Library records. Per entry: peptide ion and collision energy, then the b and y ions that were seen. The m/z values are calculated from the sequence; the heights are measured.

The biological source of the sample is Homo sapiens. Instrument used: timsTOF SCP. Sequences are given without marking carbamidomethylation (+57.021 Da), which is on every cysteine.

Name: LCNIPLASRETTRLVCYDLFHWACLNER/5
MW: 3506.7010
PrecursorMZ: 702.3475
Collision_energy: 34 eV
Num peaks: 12
274.122 86 b2
388.165 41 b3
418.204 79 y3
501.249 90 b4
531.289 14 y4
543.251 69 y8^2
616.785 77 y9^2
673.327 70 y10^2
691.319 41 y5
762.356 70 y6
948.436 34 y7
1082.038 100 b18^2

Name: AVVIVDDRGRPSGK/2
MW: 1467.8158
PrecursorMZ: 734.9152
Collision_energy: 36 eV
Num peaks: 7
270.181 100 b3
291.166 56 y3
388.219 25 y4
601.342 69 y6
712.388 56 b7
872.470 40 y8
1081.611 38 b10

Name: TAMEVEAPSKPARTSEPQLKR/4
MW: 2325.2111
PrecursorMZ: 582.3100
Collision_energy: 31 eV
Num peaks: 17
303.214 47 y2
304.133 68 b3
433.175 49 b4
532.244 34 b5
557.820 76 y9^2
571.282 32 b11^2
641.409 26 y5
641.865 61 y11^2
684.851 100 b13^2
705.912 47 y12^2
749.428 42 y13^2
797.955 65 y14^2
833.473 65 y15^2
843.412 20 b16^2
857.484 56 y7
897.995 57 y16^2
947.529 35 y17^2

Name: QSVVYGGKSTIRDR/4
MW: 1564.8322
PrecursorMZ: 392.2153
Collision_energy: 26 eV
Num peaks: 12
290.146 19 y2
315.166 17 b3
374.209 100 y6^2
438.257 79 y7^2
453.738 35 b9^2
466.767 56 y8^2
495.278 95 y9^2
559.331 5 y4
576.810 38 y10^2
577.298 39 b5
626.344 9 y11^2
719.394 23 y13^2

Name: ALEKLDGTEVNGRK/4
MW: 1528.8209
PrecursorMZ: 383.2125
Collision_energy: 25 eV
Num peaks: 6
360.235 93 y3
474.278 71 y4
544.788 100 y10^2
573.347 88 y5
702.389 69 y6
727.398 87 b7

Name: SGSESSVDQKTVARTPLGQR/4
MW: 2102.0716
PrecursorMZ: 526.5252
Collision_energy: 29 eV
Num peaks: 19
232.093 61 b3
360.199 20 y3
414.246 81 y7^2
448.167 35 b5
449.764 60 y8^2
499.299 80 y9^2
549.823 100 y10^2
570.336 58 y5
603.286 29 b12^2
613.870 70 y11^2
671.383 64 y6
677.899 42 y12^2
716.855 48 b14^2
735.413 64 y13^2
784.947 37 y14^2
828.463 55 y15^2
871.979 43 y16^2
898.522 30 y8
936.500 27 y17^2

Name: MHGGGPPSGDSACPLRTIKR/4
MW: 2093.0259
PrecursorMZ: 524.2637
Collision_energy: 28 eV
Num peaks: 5
269.107 100 b2
303.214 66 y2
440.171 79 b5
687.370 82 y12^2
779.412 88 y14^2

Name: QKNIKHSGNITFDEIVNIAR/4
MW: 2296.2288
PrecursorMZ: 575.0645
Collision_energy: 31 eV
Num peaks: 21
246.156 38 y2
257.161 43 b2
286.679 41 y5^2
343.221 12 y6^2
359.240 59 y3
371.204 17 b3
375.224 36 b6^2
465.256 4 y8^2
473.283 100 y4
504.273 68 b9^2
538.790 19 y9^2
560.815 17 b10^2
572.352 77 y5
611.339 28 b11^2
684.873 33 b12^2
685.436 37 y6
731.388 10 y13^2
742.386 43 b13^2
806.908 38 b14^2
814.478 31 y7
929.505 22 y8

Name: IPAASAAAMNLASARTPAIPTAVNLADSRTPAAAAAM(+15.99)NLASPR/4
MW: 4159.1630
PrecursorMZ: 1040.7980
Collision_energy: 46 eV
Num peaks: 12
272.172 49 y2
282.181 96 b3
353.218 58 b4
359.204 82 y3
511.287 63 b6
543.325 47 y5
582.325 66 b7
653.362 32 b8
657.368 42 y6
698.872 88 b15^2
749.396 60 b16^2
889.983 100 b19^2

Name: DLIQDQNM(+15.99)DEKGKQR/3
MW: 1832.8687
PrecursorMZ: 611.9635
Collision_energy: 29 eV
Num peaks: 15
229.118 44 b2
303.178 51 y2
342.202 53 b3
470.261 42 b4
488.294 43 y4
561.272 44 y9^2
616.389 44 y5
625.301 100 y10^2
682.815 34 y11^2
745.432 20 y6
746.844 31 y12^2
803.386 36 y13^2
830.386 38 b14^2
860.458 30 y7
1121.537 24 y9

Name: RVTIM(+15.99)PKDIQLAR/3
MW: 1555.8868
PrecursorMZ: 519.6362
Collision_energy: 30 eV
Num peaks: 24
246.156 18 y2
256.177 19 b2
309.176 26 b5^2
357.224 47 b3
358.208 19 y6^2
359.240 72 y3
422.256 4 y7^2
470.309 92 b4
470.782 31 y8^2
479.263 28 b8^2
487.299 24 y4
535.805 24 b9^2
544.300 27 y9^2
599.834 33 b10^2
600.383 51 y5
617.344 16 b5
651.366 12 y11^2
656.376 24 b11^2
714.397 14 b6
715.410 100 y6
842.492 12 b7
843.505 22 y7
940.557 15 y8
1087.593 7 y9